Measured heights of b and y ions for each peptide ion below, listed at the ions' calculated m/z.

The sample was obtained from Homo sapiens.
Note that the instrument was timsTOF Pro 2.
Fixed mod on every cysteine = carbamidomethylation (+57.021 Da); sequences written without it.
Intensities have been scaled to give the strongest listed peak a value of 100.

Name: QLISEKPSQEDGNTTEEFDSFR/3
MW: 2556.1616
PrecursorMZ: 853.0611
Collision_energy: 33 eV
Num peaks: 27
242.150 73 b2+
355.234 22 b3+
409.219 66 y3+
524.246 57 y4+
570.798 93 b10++
571.309 27 b5+
623.273 77 y10++
628.312 49 b11++
671.315 23 y5+
699.404 82 b6+
764.368 33 b14++
800.357 52 y6+
814.892 83 b15++
837.848 100 y14++
879.413 33 b16++
929.400 62 y7+
929.890 53 y16++
943.934 78 b17++
993.937 46 y17++
1030.448 61 y8+
1058.459 44 y18++
1074.982 31 b19++
1101.975 50 y19++
1131.495 46 y9+
1158.517 12 y20++
1215.059 74 y21++
1245.538 55 y10+

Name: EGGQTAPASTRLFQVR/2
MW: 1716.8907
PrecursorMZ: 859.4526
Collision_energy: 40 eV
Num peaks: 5
372.151 100 b4+
544.236 58 b6+
549.314 33 y4+
1006.579 15 y8+
1245.706 17 y11+

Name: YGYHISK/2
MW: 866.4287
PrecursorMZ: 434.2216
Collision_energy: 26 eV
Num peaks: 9
221.092 13 b2+
234.145 13 y2+
347.229 12 y3+
484.288 61 y4+
521.214 9 b4+
634.298 15 b5+
647.351 27 y5+
704.373 100 y6+
721.330 11 b6+

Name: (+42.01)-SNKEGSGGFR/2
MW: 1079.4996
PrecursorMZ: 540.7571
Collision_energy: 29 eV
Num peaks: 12
372.188 20 b3+
379.209 13 y3+
436.230 17 y4+
501.230 15 b4+
523.262 9 y5+
558.252 14 b5+
580.284 48 y6+
709.326 100 y7+
759.327 9 b8+
837.421 12 y8+
906.395 2 b9+
951.464 8 y9+